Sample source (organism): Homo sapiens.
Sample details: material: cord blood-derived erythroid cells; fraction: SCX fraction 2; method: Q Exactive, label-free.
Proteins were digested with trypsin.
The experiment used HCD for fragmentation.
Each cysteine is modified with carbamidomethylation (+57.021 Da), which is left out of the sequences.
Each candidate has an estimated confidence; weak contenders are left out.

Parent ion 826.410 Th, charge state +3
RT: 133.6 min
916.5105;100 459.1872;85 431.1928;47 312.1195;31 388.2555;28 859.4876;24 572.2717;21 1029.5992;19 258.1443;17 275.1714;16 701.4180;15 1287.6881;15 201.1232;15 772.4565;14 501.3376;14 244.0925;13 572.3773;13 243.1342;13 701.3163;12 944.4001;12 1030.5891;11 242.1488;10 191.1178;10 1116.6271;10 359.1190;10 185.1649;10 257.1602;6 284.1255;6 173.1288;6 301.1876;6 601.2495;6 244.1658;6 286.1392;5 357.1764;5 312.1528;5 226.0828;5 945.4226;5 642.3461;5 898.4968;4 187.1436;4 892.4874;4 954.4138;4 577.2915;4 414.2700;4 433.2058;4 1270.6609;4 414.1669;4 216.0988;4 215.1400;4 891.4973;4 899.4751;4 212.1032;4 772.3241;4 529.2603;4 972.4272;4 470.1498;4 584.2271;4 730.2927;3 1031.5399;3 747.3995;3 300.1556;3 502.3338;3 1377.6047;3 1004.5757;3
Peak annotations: 173.1288: int(SL-28), 201.1232: int(SL), 215.1400: int(LE-28), 216.0988: int(GSA), 226.0828: int(EN-18), 242.1488: int(LQ), 243.1342: int(LE), 244.0925: int(EN), 257.1602: y2-18, 258.1443: y2-17, 275.1714: y2, 286.1392: int(DLG), 312.1195: b3-18, 357.1764: int(LEN), 359.1190: int(NED), 388.2555: y3, 459.1872: b4-18, 501.3376: y4, 572.2717: b5-18, 572.3773: y5, 701.3163: b6-18, 701.4180: y6, 772.4565: y7, 859.4876: y8, 898.4968: y9-18, 899.4751: y9-17, 916.5105: y9, 944.4001: b8-18, 1029.5992: y10, 1116.6271: y11, 1270.6609: y13-17, 1287.6881: y13
Match: Q(deam)EAFLENEDLGNSLGSAEALLQK
ID confidence: 85%
Close rivals: QEAFLENEDLGNSLGSAEALLQK at M+1 15%
Mods: deamidation on Q1; Monoisotopic mass: 2476.1969 Da; Protein match: Spectrin alpha chain, erythrocytic 1 (SPTA1, P02549); Location: 495-517; Organism: Homo sapiens; Measured neutral mass: 2476.208 Da